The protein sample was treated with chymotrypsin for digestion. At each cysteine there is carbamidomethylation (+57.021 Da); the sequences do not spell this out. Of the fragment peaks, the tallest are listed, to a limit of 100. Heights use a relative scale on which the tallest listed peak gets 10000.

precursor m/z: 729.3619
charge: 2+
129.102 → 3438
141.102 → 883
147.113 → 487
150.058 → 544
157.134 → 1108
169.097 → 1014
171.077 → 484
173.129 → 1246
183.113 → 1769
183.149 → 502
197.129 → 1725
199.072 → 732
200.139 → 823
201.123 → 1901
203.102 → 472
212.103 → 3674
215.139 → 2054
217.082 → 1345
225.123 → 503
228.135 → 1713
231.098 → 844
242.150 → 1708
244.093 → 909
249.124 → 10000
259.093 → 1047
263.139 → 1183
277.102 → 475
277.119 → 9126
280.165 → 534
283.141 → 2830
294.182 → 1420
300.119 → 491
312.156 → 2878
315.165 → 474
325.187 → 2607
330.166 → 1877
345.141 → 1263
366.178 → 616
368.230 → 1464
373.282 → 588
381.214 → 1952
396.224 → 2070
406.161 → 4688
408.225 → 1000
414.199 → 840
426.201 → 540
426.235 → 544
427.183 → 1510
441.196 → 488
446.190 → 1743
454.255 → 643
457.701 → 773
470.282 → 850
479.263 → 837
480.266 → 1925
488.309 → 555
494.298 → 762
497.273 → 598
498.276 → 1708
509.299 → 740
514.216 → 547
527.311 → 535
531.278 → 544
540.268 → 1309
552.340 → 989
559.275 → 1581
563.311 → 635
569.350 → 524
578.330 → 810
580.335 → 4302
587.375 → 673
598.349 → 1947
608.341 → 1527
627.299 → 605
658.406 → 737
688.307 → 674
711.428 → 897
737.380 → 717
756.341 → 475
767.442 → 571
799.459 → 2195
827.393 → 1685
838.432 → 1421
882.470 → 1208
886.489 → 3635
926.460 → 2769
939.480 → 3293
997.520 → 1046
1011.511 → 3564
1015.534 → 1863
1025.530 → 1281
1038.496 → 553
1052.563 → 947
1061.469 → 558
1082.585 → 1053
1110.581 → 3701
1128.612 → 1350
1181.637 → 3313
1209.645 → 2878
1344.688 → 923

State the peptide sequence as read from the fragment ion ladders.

With m/z 729.3619 and charge 2+, the precursor has a neutral mass of 1456.709 Da.

The y ladder begins at 19.018 (water plus a proton) and is read from the C-terminus:
y2 294.182: +275.164 = a gap that fits F + K (order open)
y3 381.214: +87.032 = S
y4 494.298: +113.084 = L/I
y5 608.341: +114.043 = N
y6 737.380: +129.039 = E
y7 838.432: +101.052 = T
y8 939.480: +101.048 = T
y9 1052.563: +113.083 = L/I
From: last y ion; to: whole peptide (MH+); difference: 405.15 = an unresolved gap

b series, read from the N-terminus, beginning at a proton (1.007):
b2 277.119: +276.112 = a gap that fits E + F (order open)
b3 406.161: +129.042 = E

These singly charged ions give only part of the sequence: [276.112 Da]ELTTENLS[275.164 Da]. Read L as L or I.

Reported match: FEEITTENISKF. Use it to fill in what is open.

The gap of 276.112 is FE, calculated 276.111.
The gap of 275.164 is KF, calculated 275.163.
Calculated mass 1456.709 Da; observed 1456.709 Da.

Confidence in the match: near certain, 99%
Fragment ions: 249.124 a2; 277.119 b2; 294.182 y2; 315.165 internal-NIS; 345.141 internal-TEN; 381.214 y3; 406.161 b3; 446.190 internal-TTEN; 494.298 y4; 608.341 y5; 737.380 y6; 838.432 y7; 939.480 y8; 1052.563 y9